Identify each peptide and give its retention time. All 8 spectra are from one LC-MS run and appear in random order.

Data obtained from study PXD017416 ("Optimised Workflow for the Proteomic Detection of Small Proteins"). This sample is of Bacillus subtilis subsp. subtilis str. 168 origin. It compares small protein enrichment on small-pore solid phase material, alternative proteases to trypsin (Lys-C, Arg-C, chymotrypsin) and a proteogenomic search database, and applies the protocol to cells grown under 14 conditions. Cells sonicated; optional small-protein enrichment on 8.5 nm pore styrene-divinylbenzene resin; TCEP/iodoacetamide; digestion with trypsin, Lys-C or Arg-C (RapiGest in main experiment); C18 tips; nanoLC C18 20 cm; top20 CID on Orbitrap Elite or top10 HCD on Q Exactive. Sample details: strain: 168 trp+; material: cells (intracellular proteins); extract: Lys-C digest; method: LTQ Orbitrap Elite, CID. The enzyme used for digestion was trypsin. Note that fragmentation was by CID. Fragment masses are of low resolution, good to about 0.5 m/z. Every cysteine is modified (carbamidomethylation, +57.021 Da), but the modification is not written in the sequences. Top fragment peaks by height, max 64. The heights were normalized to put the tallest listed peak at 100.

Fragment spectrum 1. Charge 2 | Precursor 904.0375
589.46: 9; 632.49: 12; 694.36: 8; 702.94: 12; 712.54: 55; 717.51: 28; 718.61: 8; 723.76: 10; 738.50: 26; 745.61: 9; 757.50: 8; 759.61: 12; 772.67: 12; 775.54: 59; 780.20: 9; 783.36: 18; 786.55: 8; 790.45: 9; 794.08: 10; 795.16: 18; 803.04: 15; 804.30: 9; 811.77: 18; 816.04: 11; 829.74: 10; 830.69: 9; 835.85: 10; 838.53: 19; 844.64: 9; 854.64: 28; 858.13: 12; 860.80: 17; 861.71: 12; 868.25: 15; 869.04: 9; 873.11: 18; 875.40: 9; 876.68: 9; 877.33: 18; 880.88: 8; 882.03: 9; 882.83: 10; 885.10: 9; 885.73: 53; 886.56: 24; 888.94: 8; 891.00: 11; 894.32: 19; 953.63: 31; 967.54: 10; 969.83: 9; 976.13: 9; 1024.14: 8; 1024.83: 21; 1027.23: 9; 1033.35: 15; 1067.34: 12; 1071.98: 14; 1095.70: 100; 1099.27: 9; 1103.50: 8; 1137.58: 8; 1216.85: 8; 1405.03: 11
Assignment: AIVRDGEIVAAPVLALSL, 0.99
Interpreted peaks: y7 at 712.54 | b11 at 1095.70 | y9 or b8 at 854.64 | y10 or b9 at 953.63
RT: 58.4 min

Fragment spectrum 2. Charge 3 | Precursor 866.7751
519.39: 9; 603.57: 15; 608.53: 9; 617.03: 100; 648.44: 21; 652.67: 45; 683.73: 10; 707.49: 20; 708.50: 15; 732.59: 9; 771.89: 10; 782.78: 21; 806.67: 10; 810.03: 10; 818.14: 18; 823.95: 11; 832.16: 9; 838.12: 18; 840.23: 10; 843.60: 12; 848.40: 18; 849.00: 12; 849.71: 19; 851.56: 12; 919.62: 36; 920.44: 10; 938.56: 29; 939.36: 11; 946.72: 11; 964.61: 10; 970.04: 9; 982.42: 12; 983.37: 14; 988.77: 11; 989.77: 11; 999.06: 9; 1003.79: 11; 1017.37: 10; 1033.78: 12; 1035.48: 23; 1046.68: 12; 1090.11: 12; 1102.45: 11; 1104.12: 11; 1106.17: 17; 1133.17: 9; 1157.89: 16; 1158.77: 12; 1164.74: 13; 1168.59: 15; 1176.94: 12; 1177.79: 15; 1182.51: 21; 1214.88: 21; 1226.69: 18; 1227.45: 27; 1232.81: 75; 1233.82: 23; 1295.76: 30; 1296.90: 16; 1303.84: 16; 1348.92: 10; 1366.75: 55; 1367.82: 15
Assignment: DFASAEETLAFLAPFQQEPLFVK, 0.99
Interpreted peaks: y5 at 603.57 | y8 +QQE at 988.77 | y10 +PF at 1232.81 | y10++ at 617.03 | y11 +A at 1303.84 | y11++ at 652.67 | y13++ +FL at 782.78 | y14++ +A at 818.14 | y20++ at 1133.17 | b9 at 964.61 | b10 +A at 1035.48 | b12 +FL at 1295.76 | b12++ at 648.44 | b13 +A at 1366.75 | b22++ at 1226.69 | y7-NH3 at 843.60 | y6 or b14++ at 732.59 | y10 M+1 at 1233.82 | b12 M+1 at 1296.90 | b13 M+1 at 1367.82
RT: 74.4 min

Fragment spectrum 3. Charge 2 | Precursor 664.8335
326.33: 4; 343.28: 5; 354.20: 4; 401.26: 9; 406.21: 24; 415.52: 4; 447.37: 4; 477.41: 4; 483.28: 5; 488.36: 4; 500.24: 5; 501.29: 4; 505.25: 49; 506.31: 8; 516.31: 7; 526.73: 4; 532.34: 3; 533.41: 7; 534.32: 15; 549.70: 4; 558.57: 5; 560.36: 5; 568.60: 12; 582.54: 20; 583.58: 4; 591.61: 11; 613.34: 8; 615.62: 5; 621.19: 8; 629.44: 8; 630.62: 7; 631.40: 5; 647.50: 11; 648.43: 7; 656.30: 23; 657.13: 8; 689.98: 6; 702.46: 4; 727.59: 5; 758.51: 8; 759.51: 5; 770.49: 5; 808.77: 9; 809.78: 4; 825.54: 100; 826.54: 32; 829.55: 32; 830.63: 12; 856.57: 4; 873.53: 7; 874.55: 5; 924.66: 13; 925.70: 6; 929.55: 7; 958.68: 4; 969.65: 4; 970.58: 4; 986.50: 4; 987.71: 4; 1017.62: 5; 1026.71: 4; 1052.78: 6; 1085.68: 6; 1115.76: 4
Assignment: VNELDERIGHF, 0.98
Interpreted peaks: y5 at 629.44 | y6 +E at 758.51 | y7 +D at 873.53 | y8 +L at 986.50 | y9 +E at 1115.76 | b3 +VNE at 343.28 | b9 at 1026.71 | b10++ +H at 582.54 | b3-NH3 at 326.33 | y7 M+1 at 874.55
RT: 30.9 min

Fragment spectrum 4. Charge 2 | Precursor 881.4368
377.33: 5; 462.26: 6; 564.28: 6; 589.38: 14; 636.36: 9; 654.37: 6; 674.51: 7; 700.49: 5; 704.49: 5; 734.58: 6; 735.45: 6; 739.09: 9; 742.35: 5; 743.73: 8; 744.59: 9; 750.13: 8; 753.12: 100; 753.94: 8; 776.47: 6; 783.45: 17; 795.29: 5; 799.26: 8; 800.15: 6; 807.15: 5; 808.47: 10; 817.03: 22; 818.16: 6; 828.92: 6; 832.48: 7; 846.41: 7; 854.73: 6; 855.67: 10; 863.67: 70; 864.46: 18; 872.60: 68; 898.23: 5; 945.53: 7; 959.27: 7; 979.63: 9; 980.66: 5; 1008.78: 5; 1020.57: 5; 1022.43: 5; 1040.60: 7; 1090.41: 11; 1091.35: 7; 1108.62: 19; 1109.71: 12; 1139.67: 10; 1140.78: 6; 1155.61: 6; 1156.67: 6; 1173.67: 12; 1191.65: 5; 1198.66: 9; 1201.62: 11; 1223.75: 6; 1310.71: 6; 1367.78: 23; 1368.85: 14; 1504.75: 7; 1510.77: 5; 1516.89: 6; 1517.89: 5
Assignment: EKHGSDYLQDLLESK, 0.99
Interpreted peaks: y5 at 589.38 | y6 +D at 704.49 | y7 +Q at 832.48 | y8 +L at 945.53 | y9 +Y at 1108.62 | y10 +D at 1223.75 | y11 +S at 1310.71 | y12 +G at 1367.78 | y13 +H at 1504.75 | y13++ at 753.12 | y14++ +K at 817.03 | b6 at 654.37 | b10 at 1173.67 | b3-H2O at 377.33 | b6-H2O at 636.36 | b7-H2O at 799.26 | b9-H2O at 1040.60 | b10-H2O at 1155.61 | b13-H2O at 1510.77 | precursor-H2O++ at 872.60 | y9 M+1 at 1109.71 | y12 M+1 at 1368.85
RT: 38.5 min

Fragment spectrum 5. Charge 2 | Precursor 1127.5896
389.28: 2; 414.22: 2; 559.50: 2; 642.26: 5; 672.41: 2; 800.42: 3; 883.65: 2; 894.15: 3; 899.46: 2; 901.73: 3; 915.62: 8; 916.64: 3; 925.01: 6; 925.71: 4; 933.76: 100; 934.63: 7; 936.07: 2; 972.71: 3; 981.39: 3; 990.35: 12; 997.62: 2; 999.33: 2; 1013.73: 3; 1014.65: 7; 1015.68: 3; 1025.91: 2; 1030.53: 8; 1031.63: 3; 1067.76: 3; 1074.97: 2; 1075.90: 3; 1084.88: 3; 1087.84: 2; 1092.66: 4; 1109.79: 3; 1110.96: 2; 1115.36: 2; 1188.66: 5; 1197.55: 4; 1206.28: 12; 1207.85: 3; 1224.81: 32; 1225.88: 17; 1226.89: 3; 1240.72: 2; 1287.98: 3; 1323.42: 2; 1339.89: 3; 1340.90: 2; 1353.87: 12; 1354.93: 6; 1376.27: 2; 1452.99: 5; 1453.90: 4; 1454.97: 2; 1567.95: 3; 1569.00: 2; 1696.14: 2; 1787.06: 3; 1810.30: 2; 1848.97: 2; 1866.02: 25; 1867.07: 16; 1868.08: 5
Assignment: GFAIPSNDVEPIVDQLLQNGK, 0.99
Interpreted peaks: y5 at 559.50 | y6 +L at 672.41 | y7 +Q at 800.42 | y8 +D at 915.62 | y9 +V at 1014.65 | y11 +PI at 1224.81 | y12 +E at 1353.87 | y13 +V at 1452.99 | y14 +D at 1567.95 | y17 +PSN at 1866.02 | y17++ at 933.76 | y18++ +I at 990.35 | b4 at 389.28 | b10 at 1030.53 | b12 +PI at 1240.72 | b13 +V at 1339.89 | b16 +DQL at 1696.14 | y9-NH3 at 997.62 | y11-NH3 at 1207.85 | y17-NH3 at 1848.97 | b9-H2O at 883.65 | y8 M+1 at 916.64 | y9 M+1 at 1015.68 | b10 M+1 at 1031.63 | y11 M+1 at 1225.88 | b13 M+1 at 1340.90 | y12 M+1 at 1354.93 | y13 M+1 at 1453.90 | y14 M+1 at 1569.00 | y17 M+1 at 1867.07
RT: 61.1 min

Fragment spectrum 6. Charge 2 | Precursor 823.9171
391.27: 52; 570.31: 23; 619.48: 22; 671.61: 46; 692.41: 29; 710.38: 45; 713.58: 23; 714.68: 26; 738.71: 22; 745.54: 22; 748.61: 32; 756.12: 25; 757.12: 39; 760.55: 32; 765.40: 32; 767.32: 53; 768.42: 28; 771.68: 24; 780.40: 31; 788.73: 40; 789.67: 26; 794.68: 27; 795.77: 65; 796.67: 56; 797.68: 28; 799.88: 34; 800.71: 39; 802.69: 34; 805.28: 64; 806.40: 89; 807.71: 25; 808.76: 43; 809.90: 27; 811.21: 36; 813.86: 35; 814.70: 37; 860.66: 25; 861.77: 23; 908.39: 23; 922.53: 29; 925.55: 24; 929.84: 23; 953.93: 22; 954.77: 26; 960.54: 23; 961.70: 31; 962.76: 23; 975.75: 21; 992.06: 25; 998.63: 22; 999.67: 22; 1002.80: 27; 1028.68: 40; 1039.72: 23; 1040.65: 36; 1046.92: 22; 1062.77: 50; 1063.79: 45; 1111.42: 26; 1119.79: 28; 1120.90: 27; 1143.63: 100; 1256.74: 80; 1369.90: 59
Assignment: NYLLDDIETYFLK, 0.99
Interpreted peaks: y4 at 570.31 | y5 +T at 671.61 | y6 +E at 800.71 | y8 +DI at 1028.68 | y9 +D at 1143.63 | y10 +L at 1256.74 | y11 +L at 1369.90 | y12++ +Y at 767.32 | b3 +NYL at 391.27 | b5 +LD at 619.48 | precursor-H2O++ at 814.70
RT: 68.8 min

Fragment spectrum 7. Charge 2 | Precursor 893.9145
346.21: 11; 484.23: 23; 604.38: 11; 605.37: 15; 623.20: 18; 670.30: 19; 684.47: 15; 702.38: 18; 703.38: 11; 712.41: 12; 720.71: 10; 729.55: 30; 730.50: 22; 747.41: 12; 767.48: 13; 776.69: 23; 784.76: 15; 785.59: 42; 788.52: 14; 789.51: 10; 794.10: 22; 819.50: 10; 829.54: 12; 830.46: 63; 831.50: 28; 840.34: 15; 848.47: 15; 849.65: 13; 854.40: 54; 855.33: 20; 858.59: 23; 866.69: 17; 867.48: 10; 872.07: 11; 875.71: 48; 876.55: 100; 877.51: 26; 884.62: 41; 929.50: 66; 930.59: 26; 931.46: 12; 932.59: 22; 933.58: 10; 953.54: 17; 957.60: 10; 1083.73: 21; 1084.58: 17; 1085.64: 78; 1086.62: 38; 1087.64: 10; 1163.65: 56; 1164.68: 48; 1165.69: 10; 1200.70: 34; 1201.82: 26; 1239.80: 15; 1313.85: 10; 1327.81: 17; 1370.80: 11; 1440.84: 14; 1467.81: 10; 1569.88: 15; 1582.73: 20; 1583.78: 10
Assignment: AEESGLDGVVCSVHEAK, 0.99
Interpreted peaks: y4 at 484.23 | y6 +SV at 670.30 | y7 +C at 830.46 | y8 +V at 929.50 | y10 +GV at 1085.64 | y11 +D at 1200.70 | y12 +L at 1313.85 | y13 +G at 1370.80 | y14++ +S at 729.55 | y15++ +E at 794.10 | b7 at 702.38 | b10 +GVV at 957.60 | b15++ at 785.59 | y16++ or b9 at 858.59 | b14 or y14-NH3 at 1440.84 | b15 or y15-NH3 at 1569.88 | precursor-H2O++ at 884.62 | b7 M+1 at 703.38 | y7 M+1 at 831.50 | y8 M+1 at 930.59 | y10 M+1 at 1086.62 | y11 M+1 at 1201.82
RT: 29.4 min

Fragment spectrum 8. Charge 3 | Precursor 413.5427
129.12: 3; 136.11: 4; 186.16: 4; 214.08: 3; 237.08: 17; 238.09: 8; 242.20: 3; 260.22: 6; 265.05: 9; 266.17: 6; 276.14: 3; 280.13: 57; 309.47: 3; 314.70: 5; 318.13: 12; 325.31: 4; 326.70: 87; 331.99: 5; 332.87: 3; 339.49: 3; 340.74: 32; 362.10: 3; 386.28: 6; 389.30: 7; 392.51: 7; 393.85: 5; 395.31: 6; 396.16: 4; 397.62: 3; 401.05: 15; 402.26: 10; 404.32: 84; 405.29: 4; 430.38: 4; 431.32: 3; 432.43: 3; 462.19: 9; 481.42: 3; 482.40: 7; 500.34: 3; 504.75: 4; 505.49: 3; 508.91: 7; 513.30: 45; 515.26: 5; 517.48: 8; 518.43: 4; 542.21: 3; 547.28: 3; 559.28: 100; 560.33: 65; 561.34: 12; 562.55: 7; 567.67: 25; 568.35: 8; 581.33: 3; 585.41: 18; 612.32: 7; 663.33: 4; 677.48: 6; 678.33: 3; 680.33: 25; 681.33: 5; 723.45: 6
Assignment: NVRFYPGEEK, 0.99
Interpreted peaks: y2 +EK at 276.14 | y4 +GE at 462.19 | y5 +P at 559.28 | y5++ at 280.13 | y8++ +RFY at 513.30 | b2 +NV at 214.08 | b4 +RF at 517.48 | b5 +Y at 680.33 | b5++ at 340.74 | Imm-Y at 136.11 | b4 M+1 at 518.43 | b5 M+1 at 681.33
RT: 18.6 min